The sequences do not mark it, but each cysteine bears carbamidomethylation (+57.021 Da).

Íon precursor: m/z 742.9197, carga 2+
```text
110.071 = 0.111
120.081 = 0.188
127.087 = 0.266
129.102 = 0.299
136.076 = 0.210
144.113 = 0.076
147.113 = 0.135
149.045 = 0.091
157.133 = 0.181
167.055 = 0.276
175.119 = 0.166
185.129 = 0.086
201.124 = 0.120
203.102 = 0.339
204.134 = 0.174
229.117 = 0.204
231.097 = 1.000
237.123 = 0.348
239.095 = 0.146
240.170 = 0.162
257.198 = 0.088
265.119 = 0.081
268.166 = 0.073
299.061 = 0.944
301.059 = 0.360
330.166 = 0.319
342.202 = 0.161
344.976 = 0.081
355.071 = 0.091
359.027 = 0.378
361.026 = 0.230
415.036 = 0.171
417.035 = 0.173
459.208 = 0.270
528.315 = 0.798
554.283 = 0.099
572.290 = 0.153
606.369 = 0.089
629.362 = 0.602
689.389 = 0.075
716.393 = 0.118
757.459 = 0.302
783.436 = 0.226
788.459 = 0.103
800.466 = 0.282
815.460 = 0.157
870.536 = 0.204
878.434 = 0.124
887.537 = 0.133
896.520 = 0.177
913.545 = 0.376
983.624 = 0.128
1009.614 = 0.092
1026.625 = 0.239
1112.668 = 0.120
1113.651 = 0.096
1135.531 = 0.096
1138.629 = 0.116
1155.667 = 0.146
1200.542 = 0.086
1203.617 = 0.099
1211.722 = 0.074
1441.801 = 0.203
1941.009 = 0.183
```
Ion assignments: 231.10 b2, 528.32 y5, 629.36 y6, 913.55 y8, 203.10 a2, 330.17 b3, 129.10 y1-H2O, 800.47 y7, 459.21 b4, 1026.63 y9, 783.44 y7-NH3, 229.12 internal-EV, 896.52 y8-NH3, 204.13 y2, 342.20 internal-VEL, 572.29 b5, 1155.67 y10, 147.11 y1, 201.12 internal-EV-CO, 554.28 b5-H2O
Putative IDs:
1. TEVELLK(+43.01)TPNLGK (confidence 90%)
Modifications: carbamylation on K7 | Chemical formula: C65H113N17O22 | Monoisotopic mass: 1483.8246 Da | Error: +0.2 ppm | Share of listed intensity explained: 45% | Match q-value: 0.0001 | Protein match: DNA-directed RNA polymerase subunit alpha (rpoA, O52760) | Residues: 284-296 | Species: Pseudomonas aeruginosa | Neutral mass: 1483.825 Da | Residues the ladder does not order: T1-E2, P9-L11

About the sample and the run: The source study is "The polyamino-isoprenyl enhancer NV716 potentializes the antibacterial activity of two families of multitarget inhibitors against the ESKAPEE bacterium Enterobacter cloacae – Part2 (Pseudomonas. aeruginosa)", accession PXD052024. Species: Pseudomonas aeruginosa BWHPSA046. Recorded for this sample: strain: PAO1; material: total cell lysate; extract: streptavidin enrichment of desthiobiotin-clicked proteins. The proteins had been digested by trypsin. Note that the instrument was Q Exactive Plus. These are deconvoluted peaks, so an ion of higher charge, the precursor included, can appear at its 1+ m/z.